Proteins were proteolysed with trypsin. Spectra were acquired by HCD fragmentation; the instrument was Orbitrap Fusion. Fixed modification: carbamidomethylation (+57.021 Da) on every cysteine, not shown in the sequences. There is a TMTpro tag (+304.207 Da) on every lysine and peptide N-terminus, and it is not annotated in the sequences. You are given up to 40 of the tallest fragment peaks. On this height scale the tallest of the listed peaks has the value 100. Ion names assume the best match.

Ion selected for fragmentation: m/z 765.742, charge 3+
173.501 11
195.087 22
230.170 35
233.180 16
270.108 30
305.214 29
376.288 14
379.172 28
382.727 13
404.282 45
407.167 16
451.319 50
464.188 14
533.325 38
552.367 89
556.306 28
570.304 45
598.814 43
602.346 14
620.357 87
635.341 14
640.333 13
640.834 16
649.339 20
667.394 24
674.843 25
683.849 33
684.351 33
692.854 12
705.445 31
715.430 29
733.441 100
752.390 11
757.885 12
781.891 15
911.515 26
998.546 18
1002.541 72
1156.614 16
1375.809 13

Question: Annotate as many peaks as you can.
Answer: y1 451.319, y2 552.367, y3 667.394, y4 2+ 382.727, y5 911.515, y6 998.546, y8 1156.614, y12 2+ 781.891, b1 404.282, b2 533.325, b3 620.357, b4 733.441, b7 1002.541, b8 2+ 570.304, b9 2+ 598.814, b10 2+ 649.339, b11 2+ 692.854, b3-H2O 602.346, b4-H2O 715.430, b10-H2O 2+ 640.333, b11-H2O 2+ 683.849, a1 376.288, a4 705.445, internal HG 195.087, internal PGD 270.108, internal PGDH 407.167, internal PGDHG 464.188, whole tag 305.214, b10-H2O 2+ isotope 640.834, b11-H2O 2+ isotope 684.351

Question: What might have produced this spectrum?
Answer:
- VESLPGDHGTSFPDTK (very high, 99%)

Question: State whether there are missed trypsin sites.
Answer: Count: 0.

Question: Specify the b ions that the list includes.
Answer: b1, b2, b3, b4, b7, b8, b9, b10 and b11.